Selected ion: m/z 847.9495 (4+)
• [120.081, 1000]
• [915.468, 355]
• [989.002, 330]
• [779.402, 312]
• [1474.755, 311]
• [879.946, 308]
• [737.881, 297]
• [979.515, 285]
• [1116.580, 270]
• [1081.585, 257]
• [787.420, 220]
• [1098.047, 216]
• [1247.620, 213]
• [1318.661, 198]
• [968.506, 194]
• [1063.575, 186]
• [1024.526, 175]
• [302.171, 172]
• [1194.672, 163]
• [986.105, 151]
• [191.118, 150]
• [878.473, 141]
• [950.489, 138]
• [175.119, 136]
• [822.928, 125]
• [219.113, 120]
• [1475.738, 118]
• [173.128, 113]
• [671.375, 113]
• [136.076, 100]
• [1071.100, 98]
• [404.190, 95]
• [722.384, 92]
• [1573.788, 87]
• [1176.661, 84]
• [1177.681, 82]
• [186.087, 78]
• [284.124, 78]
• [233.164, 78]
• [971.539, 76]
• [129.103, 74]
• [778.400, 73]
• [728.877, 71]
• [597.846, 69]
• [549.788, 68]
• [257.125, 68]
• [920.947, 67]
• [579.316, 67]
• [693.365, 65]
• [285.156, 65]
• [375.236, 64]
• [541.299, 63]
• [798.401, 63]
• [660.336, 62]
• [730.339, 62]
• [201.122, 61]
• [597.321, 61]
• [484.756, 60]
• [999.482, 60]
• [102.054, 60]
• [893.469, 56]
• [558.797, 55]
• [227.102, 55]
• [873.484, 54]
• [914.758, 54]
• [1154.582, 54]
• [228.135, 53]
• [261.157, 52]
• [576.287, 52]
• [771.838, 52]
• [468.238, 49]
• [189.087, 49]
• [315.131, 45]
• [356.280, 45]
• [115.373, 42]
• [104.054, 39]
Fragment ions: y1+ (175.119), y3+ (375.236), y6+ (722.384), y7+ (779.402), y8+ (878.473), y9+ (979.515), y10+ (1116.580), y10++ (558.797), y11+ (1247.620), y12+ (1318.661), y14+ (1474.755), y14++ (737.881), y15+ (1573.788), y15++ (787.420), y16++ (822.928), y17++ (879.946), y18++ (915.468), y19++ (989.002), y20++ (1024.526), y21++ (1098.047), y22++ (1154.582), y26+++ (893.469), y32+++ (1063.575), b2+ (201.122), b6+ (597.321), b9+ (798.401), b11+ (968.506), b12+ (1081.585), b13+ (1194.672), y10-H2O++ (549.788), y14-H2O++ (728.877), y15-H2O++ (778.400), b6-H2O+ (579.316), b8-H2O+ (693.365), b11-H2O+ (950.489), b13-H2O+ (1176.661), a2+ (173.128), int(AN) (186.087), int(FA-CO) (191.118), int(FA) (219.113), int(PE) (227.102), int(LGG) (228.135), int(IF-CO) (233.164), int(ANA) (257.125), int(IF) (261.157), int(GPE) (284.124), int(NAV) (285.156), int(AFAN) (404.190), Imm-E (102.054), Imm-M (104.054), Imm-F (120.081)
Best candidate: SLGPELGGSIGLIFAFANAVGVAMHTVGFAETVR
Certainty: near certain
Alternatives: nothing close
Formula: C154H242N40O44S | Calculated mass: 3387.7649 Da | Precursor error: +1.2 ppm | Explained intensity: 81% | Bonds covered: 23 of 33 | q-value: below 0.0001 | Observed mass: 3387.769 Da

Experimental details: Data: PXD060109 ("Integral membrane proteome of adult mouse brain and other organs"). The sample originates from Mus musculus. Label-free quantitative proteomics of integral membrane fractions from brain and other organs of adult wild-type mice, used to compare the abundance of calcium transport systems (PMCA, NCX, SERCA) across tissues. There is one run per tissue. Experimental condition: genotype: wild type; material: kidney; extract: integral membrane fraction (carbonate-extracted); time: adult. Enzyme used for proteolysis: trypsin.